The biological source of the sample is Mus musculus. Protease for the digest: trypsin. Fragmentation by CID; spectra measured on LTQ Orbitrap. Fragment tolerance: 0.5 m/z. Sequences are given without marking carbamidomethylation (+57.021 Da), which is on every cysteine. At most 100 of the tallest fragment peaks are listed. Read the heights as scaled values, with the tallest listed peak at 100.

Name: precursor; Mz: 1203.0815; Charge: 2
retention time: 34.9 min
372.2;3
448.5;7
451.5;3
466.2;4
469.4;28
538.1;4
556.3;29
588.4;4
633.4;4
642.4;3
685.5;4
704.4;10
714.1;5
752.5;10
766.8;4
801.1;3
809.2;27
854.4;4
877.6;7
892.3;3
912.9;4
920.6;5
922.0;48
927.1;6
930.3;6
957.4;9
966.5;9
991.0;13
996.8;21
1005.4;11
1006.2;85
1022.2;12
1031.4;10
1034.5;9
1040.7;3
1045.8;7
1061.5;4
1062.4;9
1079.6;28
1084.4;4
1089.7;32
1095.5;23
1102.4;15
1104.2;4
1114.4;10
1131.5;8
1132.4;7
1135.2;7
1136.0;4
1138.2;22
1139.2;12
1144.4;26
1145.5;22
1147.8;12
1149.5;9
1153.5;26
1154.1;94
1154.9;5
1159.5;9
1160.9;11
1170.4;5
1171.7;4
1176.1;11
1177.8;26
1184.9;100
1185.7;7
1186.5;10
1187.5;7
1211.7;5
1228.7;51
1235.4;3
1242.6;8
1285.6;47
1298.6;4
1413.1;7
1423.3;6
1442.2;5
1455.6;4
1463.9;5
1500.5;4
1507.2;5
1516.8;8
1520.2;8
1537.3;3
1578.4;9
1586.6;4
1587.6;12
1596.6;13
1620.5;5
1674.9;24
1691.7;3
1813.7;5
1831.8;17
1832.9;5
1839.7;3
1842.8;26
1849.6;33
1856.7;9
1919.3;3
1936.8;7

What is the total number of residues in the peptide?
The peptide is 25 residues long.

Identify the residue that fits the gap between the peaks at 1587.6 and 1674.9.
Here the gap is 87.3, a match for serine (S) with its residue mass of 87.0.

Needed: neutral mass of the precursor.
In daltons, 2404.148, from (m/z − 1.00728) × 2.

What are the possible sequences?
{"NLS[Phospho]PAPASSSQGPPPQGPVSPGPAK": 0.99}

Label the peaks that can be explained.
372.2 y4+
469.4 y5+
556.3 y6+
633.4 b7-H3PO4+
642.4 b6-H2O+
714.1 b7-NH3+
752.5 y8+
809.2 y9+
920.6 y10-NH3+
922.0 y20++
957.4 y21++
1006.2 y22++
1034.5 y11+
1079.6 b12-H3PO4+
1089.7 y23++
1102.4 b11-H2O+
1131.5 y12+
1149.5 a12+
1154.1 precursor-H3PO4++
1159.5 b12-H2O+
1211.7 y13-NH3+
1228.7 y13+
1285.6 y14+
1587.6 y17+
1596.6 b16+
1674.9 y18+
1831.8 b19-H2O+
1842.8 y20+
1849.6 b19+
1936.8 b20+

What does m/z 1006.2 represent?
mz=1006.2; ion=y22++; description=the last 22 residues (PAPASSSQGPPPQGPVSPGPAK), charge 2+

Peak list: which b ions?
b16, b19 and b20.